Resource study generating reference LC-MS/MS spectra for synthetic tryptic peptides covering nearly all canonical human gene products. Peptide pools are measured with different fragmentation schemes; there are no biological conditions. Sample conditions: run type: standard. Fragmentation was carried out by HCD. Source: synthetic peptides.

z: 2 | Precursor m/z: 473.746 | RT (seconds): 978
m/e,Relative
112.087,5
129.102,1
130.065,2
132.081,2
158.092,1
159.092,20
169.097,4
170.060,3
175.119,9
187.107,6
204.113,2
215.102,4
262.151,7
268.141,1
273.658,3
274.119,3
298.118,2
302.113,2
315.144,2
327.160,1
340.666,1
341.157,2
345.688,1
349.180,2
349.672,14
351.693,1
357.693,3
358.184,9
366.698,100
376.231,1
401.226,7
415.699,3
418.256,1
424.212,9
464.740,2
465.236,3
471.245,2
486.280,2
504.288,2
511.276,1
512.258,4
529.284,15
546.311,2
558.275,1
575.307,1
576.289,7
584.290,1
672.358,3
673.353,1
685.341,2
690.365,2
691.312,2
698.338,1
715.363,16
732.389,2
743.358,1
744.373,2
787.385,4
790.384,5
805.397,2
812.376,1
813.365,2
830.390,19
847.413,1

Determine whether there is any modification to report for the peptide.
No, none to report.

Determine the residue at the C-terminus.
Arginine [R].

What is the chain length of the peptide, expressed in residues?
7 residues.

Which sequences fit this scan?
VDWQRSR
Est. probability: 99%

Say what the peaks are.
m/z 112.087: Imm-R-NH3
m/z 158.092: y1-NH3+
m/z 159.092: Imm-W
m/z 175.119: y1+
m/z 187.107: a2+
m/z 215.102: b2+
m/z 262.151: y2+
m/z 273.658: y4++
m/z 274.119: int(DW-CO)
m/z 302.113: int(DW)
m/z 315.144: int(WQ)
m/z 357.693: y5-H2O++
m/z 358.184: y5-NH3++
m/z 366.698: y5++
m/z 401.226: y3-NH3+
m/z 415.699: y6-NH3++
m/z 418.256: y3+
m/z 424.212: y6++
m/z 464.740: parent-H2O++
m/z 465.236: parent-NH3++
m/z 471.245: int(WQR)
m/z 529.284: y4-NH3+
m/z 546.311: y4+
m/z 558.275: int(WQRS)
m/z 685.341: b5+
m/z 715.363: y5-NH3+
m/z 732.389: y5+
m/z 830.390: y6-NH3+
m/z 847.413: y6+